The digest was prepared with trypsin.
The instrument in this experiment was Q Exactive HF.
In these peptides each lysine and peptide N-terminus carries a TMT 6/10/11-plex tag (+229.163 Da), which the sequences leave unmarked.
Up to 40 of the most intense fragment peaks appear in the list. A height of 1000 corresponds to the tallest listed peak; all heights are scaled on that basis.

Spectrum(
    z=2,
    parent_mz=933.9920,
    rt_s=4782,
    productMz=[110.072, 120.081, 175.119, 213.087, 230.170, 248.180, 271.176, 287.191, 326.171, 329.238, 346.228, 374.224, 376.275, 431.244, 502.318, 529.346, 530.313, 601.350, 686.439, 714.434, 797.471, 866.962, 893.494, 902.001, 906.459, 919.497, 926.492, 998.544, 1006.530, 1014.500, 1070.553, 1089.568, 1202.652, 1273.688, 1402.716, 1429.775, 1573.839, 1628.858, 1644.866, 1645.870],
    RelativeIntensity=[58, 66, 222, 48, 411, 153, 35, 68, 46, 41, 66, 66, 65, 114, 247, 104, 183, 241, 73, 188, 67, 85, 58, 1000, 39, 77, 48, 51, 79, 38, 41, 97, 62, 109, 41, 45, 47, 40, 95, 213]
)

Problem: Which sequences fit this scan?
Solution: GSGVALM[+15.9949]SNFEQLLR - 99%

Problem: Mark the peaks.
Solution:
120.081: Imm-F
175.119: y1
230.170: cleaved tag
271.176: y2-NH3
287.191: b1
346.228: a2
374.224: b2
431.244: b3
502.318: a4
529.346: y4
530.313: b4
601.350: b5
686.439: a6
714.434: b6
797.471: b7-CH4SO
902.001: p-CH4SO^2
919.497: y7
998.544: b9-CH4SO
1006.530: y8
1089.568: y9-CH4SO
1202.652: y10-CH4SO
1273.688: y11-CH4SO
1402.716: b12-CH4SO
1429.775: y13-CH4SO